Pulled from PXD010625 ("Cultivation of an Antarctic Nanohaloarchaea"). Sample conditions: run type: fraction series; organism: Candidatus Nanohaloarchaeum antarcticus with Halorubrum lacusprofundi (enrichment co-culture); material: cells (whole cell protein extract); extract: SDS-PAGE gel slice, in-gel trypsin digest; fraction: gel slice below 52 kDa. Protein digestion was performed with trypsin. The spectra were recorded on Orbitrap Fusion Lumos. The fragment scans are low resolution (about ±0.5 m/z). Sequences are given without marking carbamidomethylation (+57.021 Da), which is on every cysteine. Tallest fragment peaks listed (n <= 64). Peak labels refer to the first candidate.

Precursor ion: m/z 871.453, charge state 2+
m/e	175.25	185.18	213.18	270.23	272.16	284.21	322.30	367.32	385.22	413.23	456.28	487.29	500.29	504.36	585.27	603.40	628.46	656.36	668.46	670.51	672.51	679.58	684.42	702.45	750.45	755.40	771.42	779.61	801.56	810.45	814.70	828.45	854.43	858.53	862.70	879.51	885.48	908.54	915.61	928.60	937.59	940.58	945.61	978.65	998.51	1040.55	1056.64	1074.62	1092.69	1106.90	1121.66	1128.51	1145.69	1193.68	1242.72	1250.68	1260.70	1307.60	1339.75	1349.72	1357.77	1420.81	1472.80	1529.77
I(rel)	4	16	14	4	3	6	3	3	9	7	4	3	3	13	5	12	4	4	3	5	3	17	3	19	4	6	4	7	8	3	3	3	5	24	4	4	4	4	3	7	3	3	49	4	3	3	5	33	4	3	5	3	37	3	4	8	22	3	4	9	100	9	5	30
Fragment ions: y1 (175.25); y4 (504.36); y5 (603.40); y6 (702.45); y7 (801.56); y8 (858.53); y9 (945.61); y10 (1074.62); y11 (1145.69); y12 (1260.70); y13 (1357.77); y13 2+ (679.58); y14 (1472.80); y15 (1529.77); b2 (213.18); b3 (270.23); b4 (385.22); b7 (668.46); b11 (1040.55); y4-NH3 (487.29); y6-H2O (684.42); y9-NH3 (928.60); y10-H2O (1056.64); y12-H2O (1242.72); y13-H2O (1339.75); b4-H2O (367.32); b12-H2O (1121.66); b15-H2O (1420.81); a2 (185.18)
Proposed sequence: LVGDPDAESGVVVSLER
How sure: very strong, 99%
Mods: none | Calculated mass: 1740.8894 Da | Explained intensity: 76% | Bonds covered: 13 of 16 | Neutral mass: 1740.891 Da | Order taken from the database: L1-V2, S14-E16